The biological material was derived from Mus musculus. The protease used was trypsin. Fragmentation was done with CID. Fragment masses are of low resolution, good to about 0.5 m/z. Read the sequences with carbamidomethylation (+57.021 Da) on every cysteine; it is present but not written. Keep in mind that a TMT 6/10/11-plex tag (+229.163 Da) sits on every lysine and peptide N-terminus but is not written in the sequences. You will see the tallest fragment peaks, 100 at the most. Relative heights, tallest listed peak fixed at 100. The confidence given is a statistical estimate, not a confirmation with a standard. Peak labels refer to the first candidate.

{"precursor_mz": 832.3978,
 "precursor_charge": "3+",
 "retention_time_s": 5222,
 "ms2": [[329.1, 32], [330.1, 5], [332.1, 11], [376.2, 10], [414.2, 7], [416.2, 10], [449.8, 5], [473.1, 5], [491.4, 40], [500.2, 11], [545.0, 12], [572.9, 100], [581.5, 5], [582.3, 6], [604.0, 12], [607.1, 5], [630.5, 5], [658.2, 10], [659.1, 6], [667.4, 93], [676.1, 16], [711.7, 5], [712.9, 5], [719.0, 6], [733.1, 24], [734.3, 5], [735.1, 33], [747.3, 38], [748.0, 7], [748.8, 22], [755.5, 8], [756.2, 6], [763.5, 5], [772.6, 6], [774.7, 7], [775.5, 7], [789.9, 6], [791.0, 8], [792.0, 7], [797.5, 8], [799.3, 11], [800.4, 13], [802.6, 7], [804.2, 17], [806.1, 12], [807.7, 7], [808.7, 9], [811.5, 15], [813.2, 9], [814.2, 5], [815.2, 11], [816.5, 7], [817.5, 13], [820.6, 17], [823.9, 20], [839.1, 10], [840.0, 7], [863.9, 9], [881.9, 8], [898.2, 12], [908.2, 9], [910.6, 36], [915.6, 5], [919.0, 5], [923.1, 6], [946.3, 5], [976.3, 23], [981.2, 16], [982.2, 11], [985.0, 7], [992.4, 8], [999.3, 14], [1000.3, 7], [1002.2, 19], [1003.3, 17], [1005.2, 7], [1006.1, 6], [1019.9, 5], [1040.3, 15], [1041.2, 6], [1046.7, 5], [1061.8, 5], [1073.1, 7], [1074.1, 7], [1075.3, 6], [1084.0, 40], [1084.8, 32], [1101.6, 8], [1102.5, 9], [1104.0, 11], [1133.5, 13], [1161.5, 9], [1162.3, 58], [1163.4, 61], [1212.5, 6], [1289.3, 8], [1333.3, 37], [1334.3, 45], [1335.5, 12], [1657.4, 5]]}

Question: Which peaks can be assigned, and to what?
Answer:
667.4: y11^2+
1162.3: b7
1084.0: b15^2+
747.3: b10^2+
1333.3: y11
910.6: b12^2+
735.1: b4
329.1: y3
976.3: b13^2+
748.8: y12^2+
1002.2: y8
676.1: y6
981.2: b6-18
1040.3: b14^2+
999.3: b6
545.0: y5
898.2: b5
500.2: b6^2+
799.3: y13^2+
982.2: b6-18 isotope
839.1: y7
416.2: y4
658.2: y11-18^2+ or y6-18
992.4: y16-18^2+
1000.3: b6 isotope
1073.1: y9
840.0: y7 isotope
607.1: b3
711.7: b9^2+

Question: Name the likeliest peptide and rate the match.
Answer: YTLQYTYPYAYYMESGPR
Certainty: 99%

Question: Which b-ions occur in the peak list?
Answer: b3, b4, b5, b6, b7, b9, b10, b12, b13, b14 and b15.

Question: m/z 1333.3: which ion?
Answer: mz=1333.3; ion=y11; description=the last 11 residues (PYAYYMESGPR), charge 1+

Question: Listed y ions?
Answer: y3, y4, y5, y6, y7, y8, y9, y11, y12 and y13.

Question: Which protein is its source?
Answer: E3 ubiquitin-protein ligase ARIH2 (Arih2, Q9Z1K6), residues 421 to 438.